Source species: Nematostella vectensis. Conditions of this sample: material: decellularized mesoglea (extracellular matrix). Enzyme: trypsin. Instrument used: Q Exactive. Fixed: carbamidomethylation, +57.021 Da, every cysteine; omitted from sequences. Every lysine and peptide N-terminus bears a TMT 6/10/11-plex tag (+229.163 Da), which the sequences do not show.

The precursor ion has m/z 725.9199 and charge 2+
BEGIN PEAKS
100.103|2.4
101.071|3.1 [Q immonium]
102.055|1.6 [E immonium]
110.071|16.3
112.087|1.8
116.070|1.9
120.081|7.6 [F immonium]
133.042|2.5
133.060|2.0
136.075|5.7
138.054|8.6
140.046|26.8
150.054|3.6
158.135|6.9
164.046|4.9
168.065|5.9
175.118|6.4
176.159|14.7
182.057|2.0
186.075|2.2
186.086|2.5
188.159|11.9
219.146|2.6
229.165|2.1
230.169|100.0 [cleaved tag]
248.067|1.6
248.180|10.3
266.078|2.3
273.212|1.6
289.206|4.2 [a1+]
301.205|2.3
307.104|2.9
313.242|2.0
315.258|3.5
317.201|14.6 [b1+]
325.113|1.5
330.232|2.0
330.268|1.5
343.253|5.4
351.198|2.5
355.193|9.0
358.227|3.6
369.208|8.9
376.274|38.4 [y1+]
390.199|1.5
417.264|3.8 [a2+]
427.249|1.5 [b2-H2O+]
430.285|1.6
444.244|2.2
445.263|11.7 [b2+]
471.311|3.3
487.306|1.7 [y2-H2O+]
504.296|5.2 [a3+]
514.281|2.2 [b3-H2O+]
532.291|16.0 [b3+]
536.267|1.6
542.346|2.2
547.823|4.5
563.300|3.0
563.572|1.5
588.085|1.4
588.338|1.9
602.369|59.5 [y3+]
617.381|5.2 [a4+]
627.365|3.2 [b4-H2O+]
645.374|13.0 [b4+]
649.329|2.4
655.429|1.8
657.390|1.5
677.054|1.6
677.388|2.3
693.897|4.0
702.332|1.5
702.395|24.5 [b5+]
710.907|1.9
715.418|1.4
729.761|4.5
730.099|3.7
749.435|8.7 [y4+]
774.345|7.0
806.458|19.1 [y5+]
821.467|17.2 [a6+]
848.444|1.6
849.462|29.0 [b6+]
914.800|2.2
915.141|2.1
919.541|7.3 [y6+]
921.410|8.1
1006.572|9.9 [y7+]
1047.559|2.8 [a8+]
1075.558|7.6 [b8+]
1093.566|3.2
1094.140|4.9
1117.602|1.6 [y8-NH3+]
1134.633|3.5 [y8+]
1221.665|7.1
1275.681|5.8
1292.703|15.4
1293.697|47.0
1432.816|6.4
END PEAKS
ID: SQSLGFPEK [high]
Chemical formula: C60[13C]8H109N13[15N]2O19
Share of listed intensity explained: 54%
Protein match: DH domain-containing protein (NEMVEDRAFT_v1g244901, A7SFH2)
Neutral mass: 1449.825 Da
Order not fixed by the main ion series: P7-E8